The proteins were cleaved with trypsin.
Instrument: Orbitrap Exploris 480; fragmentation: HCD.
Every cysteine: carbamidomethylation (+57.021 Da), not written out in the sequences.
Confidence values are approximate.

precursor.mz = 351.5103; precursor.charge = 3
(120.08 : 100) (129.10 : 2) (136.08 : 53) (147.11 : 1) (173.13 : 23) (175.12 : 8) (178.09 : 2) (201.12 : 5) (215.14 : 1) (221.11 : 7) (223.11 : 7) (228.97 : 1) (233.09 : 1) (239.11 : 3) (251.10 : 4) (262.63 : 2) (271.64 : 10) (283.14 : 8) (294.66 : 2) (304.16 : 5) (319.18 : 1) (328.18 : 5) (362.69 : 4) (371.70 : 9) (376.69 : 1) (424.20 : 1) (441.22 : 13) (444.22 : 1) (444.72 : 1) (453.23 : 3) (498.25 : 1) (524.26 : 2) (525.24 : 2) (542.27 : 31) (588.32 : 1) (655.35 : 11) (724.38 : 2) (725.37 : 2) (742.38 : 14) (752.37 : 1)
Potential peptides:
1. FYSLTHER - 0.99
Modified residues: none
Elemental formula: C48H69N13O14
Monoisotopic mass: 1051.5087 Da
Mass error: +0.4 ppm
Explained intensity: 96%
Observed mass: 1051.509 Da
Peak labels:
| m/z | ion |
|---|---|
| 120.08 | immonium F |
| 136.08 | immonium Y |
| 542.27 | y4+ |
| 173.13 | int SL-CO |
| 742.38 | y6+ |
| 441.22 | y3+ |
| 655.35 | y5+ |
| 271.64 | y4++ |
| 371.70 | y6++ |
| 283.14 | a2+ |
| 175.12 | y1+ |
| 223.11 | int YS-CO |
| 221.11 | y3++ |
| 304.16 | y2+ |
| 201.12 | int SL |
| 328.18 | y5++ |
| 362.69 | y6-H2O++ |
| 251.10 | int YS |
| 453.23 | y7++ |
| 239.11 | int TH |
| 262.63 | y4-H2O++ |
| 525.24 | y4-NH3+ |
| 524.26 | y4-H2O+ |
| 724.38 | y6-H2O+ |
| 444.22 | y7-H2O++ |
| 233.09 | int YS-H2O |
| 444.72 | y7-NH3++ |
| 319.18 | y5-H2O++ |
| 215.14 | int LT |
| 424.20 | y3-NH3+ |